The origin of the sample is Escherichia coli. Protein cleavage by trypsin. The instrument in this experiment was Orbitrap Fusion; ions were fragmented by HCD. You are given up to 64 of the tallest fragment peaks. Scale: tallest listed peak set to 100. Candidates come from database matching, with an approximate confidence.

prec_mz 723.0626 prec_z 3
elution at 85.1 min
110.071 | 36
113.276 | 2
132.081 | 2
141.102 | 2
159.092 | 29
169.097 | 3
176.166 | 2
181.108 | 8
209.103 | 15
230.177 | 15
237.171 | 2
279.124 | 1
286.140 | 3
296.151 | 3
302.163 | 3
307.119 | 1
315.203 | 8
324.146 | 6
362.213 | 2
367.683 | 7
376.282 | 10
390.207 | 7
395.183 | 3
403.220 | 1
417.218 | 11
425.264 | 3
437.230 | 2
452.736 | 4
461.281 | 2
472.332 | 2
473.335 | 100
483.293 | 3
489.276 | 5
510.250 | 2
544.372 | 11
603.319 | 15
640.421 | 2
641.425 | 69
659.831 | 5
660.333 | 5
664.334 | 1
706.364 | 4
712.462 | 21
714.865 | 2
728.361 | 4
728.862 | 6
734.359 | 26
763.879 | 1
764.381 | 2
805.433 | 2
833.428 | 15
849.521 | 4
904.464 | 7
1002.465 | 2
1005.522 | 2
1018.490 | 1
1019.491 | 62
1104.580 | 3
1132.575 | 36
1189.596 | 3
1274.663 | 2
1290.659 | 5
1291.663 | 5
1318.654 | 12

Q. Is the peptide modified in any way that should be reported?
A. Yes, the peptide has a TMT 6/10/11-plex tag on the N-terminus, carbamidomethylation on C1 and a TMT 6/10/11-plex tag on K15.

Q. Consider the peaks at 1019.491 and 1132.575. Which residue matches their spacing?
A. Gap: 113.084 | Match: leucine or isoleucine (L/I) | Residue mass: 113.084

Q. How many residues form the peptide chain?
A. Its length is 15 residues.

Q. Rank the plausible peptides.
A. [TMT6plex]-C[Carbamidomethyl]VNMVADLWHAPAPK[TMT6plex] (99%)

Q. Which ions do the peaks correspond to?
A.
376.28,y1
473.34,y2
237.17,y2^2
544.37,y3
641.43,y4
712.46,y5
849.52,y6
425.26,y6^2
390.21,b1
489.28,b2
603.32,b3
734.36,b4
833.43,b5
904.46,b6
1019.49,b7
1132.58,b8
1318.65,b9
728.36,b10^2
763.88,b11^2
1002.47,b7-NH3
362.21,a1
461.28,a2
706.36,a4
805.43,a5
1104.58,a8
1290.66,a9
141.10,internal AP-CO
169.10,internal AP
181.11,internal HA-CO
209.10,internal HA
286.14,internal VAD
296.15,internal WH-CO
324.15,internal WH
395.18,internal WHA
437.23,internal LWH
110.07,immonium H
159.09,immonium W
728.86,b10^2 isotope
764.38,b11^2 isotope
1291.66,a9 isotope

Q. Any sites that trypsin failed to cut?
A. None.